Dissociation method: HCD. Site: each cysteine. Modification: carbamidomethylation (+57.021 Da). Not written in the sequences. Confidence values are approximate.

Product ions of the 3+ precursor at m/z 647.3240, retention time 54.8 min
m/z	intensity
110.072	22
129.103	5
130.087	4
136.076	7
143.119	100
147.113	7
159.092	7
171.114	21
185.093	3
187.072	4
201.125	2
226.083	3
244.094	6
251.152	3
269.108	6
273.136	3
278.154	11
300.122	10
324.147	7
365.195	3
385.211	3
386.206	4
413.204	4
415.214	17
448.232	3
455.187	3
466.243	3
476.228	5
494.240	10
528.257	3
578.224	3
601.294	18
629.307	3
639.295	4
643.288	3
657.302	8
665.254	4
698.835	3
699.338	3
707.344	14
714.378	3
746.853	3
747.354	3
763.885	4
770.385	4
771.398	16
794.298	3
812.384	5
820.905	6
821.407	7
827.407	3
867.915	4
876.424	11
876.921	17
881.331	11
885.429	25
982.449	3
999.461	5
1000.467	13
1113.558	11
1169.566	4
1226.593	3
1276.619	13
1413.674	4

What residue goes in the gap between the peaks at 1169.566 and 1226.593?
The difference is 57.027, which corresponds to glycine (G), residue mass 57.021.

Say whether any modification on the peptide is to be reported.
Modifications to report: none.

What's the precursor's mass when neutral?
1938.950 Da, obtained as 3 × (m/z − 1.00728).

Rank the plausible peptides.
{"GIENIHYLNDGLWHMK": "99%"}

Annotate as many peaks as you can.
a2 (143.119), y14^2+ (885.429), imm. H (110.072), b2 (171.114), y4 (601.294), y14-NH3^2+ (876.921), y3 (415.214), y6 (771.398), y11^2+ (707.344), y8 (1000.467), y10 (1276.619), y9 (1113.558), y14-H2O^2+ (876.424), y2 (278.154), internal ENIH (494.240), y13^2+ iso1 (821.407), imm. W (159.092), imm. Y (136.076), internal WH (324.147), y1 (147.113), internal EN (244.094), y13^2+ (820.905), internal HM (269.108), y1-H2O (129.103), y6^2+ (386.206), y12^2+ (763.885), y1-NH3 (130.087), y11 (1413.674), b10 (1169.566), internal NIH (365.195), b7 (827.407), b11 (1226.593), internal WHM (455.187), y11-NH3^2+ iso1 (699.338), internal EN-H2O (226.083), y11-NH3^2+ (698.835), internal IH (251.152), y5 (714.378), internal NIHY (528.257)

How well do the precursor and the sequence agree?
The calculated m/z is 647.3210, so the error is +4.7 ppm.

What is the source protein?
Malignant T-cell-amplified sequence 1 (MCTS1, Q9ULC4), residues 163 to 178; it is shared, with other genes numbering 1.

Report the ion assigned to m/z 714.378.
The peak at m/z 714.378 is the ion y5, which here means the last 5 residues (LWHMK), charge 1+.